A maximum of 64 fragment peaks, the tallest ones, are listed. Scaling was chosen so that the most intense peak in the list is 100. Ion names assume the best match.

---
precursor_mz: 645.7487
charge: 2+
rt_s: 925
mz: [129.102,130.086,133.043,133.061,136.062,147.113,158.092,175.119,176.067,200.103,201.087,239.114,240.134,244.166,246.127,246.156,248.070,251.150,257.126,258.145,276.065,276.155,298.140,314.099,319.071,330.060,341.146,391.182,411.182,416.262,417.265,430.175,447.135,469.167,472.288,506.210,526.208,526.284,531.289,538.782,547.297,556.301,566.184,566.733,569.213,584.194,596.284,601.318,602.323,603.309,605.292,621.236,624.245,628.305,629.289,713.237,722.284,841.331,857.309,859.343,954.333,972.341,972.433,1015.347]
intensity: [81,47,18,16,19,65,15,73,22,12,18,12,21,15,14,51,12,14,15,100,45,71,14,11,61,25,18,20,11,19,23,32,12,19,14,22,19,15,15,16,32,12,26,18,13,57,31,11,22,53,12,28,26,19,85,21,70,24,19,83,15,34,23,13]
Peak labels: 147.113 (y1), 276.155 (y2), 391.182 (y3), 506.210 (y4), 621.236 (y5), 722.284 (y6), 859.343 (y7), 430.175 (y7 2+), 972.433 (y8), 566.733 (y9 2+), 319.071 (b2), 569.213 (b4), 1015.347 (b8), 129.102 (y1-H2O), 130.086 (y1-NH3), 258.145 (y2-H2O), 841.331 (y7-H2O), 411.182 (internal C[Carbamidomethyl]IH), 447.135 (internal TDDD), 469.167 (internal HTDD), 133.043 (Imm-C(cam))
Ranked matches:
* [Carbamyl]-N[Deamidated]C[Carbamidomethyl]IHTDDDEK [99%]
Modified residues: carbamylation on the N-terminus, deamidation on N1 and carbamidomethylation on C2; Chemical formula: C49H75N15O24S; Precursor error: -0.1 ppm; Bond coverage: 9 of 9; Taxon: Homo sapiens; Observed mass: 1289.483 Da; Order not shown by the fragments: none

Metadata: The biological material was derived from Homo sapiens. The sample: clinical group: histologically normal; time: adult; material: CD4+ T cells; extract: basic reversed-phase peptide fractionation; method: basic reversed-phase fractionation, LTQ Orbitrap Elite; fraction: 14. Digestion of the proteins employed trypsin. The technique used to fragment the peptides was HCD.